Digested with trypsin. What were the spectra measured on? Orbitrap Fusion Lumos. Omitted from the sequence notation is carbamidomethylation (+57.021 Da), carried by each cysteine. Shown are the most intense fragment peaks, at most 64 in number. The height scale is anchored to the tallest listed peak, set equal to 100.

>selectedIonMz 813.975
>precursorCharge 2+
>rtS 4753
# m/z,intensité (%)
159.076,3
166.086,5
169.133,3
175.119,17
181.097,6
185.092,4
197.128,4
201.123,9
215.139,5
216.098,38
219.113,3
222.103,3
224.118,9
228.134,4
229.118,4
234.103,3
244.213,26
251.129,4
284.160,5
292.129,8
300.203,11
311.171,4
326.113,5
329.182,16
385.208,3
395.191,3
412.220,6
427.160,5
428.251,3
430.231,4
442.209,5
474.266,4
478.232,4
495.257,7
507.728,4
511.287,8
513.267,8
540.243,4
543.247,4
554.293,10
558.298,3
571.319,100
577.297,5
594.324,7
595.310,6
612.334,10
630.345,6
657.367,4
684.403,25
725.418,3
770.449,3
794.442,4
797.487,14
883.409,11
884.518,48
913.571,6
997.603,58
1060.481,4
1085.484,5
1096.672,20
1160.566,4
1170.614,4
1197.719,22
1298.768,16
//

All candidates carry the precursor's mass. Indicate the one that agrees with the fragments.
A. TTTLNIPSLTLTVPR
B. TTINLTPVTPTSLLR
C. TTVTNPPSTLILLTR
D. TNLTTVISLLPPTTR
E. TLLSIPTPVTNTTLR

Option D. Matched b and y fragment ions: 2 for A, 3 for B, 1 for C, 14 for D and 2 for E.

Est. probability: 0.99
Annotation: 175.119 -> y1 | 197.128 -> int(LT-H2O) | 201.123 -> int(TV) | 215.139 -> int(LT) | 216.098 -> b2 | 228.134 -> int(NL) | 311.171 -> b3-H2O | 329.182 -> b3 | 412.220 -> b4-H2O | 430.231 -> b4 | 474.266 -> y4 | 513.267 -> b5-H2O | 554.293 -> y5-NH3 | 571.319 -> y5 | 612.334 -> b6-H2O | 630.345 -> b6 | 684.403 -> y6 | 725.418 -> b7-H2O | 797.487 -> y7 | 884.518 -> y8 | 997.603 -> y9 | 1096.672 -> y10 | 1197.719 -> y11 | 1298.768 -> y12